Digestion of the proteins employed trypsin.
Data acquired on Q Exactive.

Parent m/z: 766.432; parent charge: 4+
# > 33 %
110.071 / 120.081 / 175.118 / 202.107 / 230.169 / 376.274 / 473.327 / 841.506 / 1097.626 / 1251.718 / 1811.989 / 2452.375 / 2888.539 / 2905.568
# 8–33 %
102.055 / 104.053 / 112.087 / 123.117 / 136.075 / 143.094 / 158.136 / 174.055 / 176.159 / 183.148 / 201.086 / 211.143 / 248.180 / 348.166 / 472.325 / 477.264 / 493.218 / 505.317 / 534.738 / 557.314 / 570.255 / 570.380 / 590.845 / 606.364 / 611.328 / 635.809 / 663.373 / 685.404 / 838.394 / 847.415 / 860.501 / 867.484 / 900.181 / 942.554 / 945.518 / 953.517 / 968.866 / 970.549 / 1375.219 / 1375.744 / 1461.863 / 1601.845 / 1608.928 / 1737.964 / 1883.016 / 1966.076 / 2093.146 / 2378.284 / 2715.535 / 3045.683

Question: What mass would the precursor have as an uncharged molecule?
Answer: It is 3061.699 Da, since (m/z − 1.00728) × 4 gives that value.

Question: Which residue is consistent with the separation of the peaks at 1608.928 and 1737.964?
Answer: The gap comes to 129.036. The residue that fits is glutamate (E), residue mass 129.043.

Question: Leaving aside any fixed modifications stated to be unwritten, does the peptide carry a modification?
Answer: Yes. Modification(s): a TMT 6/10/11-plex tag on the N-terminus, a TMT 6/10/11-plex tag on K16 and oxidation to kynurenine on W20.

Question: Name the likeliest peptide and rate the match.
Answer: (+229.16)-QVIDREPLAPIFELDK(+229.16)EFVW(+3.99)R
Estimated probability: 90%
Also possible: n/a

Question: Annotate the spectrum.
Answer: 175.118 -> y_1 | 611.328 -> y_4 | 1097.626 -> y_6 | 663.373 -> y_8(2+) | 1601.845 -> y_10 | 1811.989 -> y_12 | 1883.016 -> y_13 | 2093.146 -> y_15 | 2378.284 -> y_17 | 570.380 -> b_3 | 685.404 -> b_4 | 841.506 -> b_5 | 970.549 -> b_6 | 590.845 -> b_8(2+) | 1251.718 -> b_9 | 1461.863 -> b_11 | 1608.928 -> b_12 | 1737.964 -> b_13 | 1966.076 -> b_15 | 2452.375 -> b_17 | 900.181 -> b_19(3+) | 348.166 -> y_2-NH3 | 953.517 -> b_6-NH3 | 477.264 -> b_6-NH3(2+) | 942.554 -> a_6 | 183.148 -> internal-PL-CO | 211.143 -> internal-PL | 102.055 -> imm(E) | 112.087 -> imm(R-NH3) | 120.081 -> imm(F) | 230.169 -> tag ion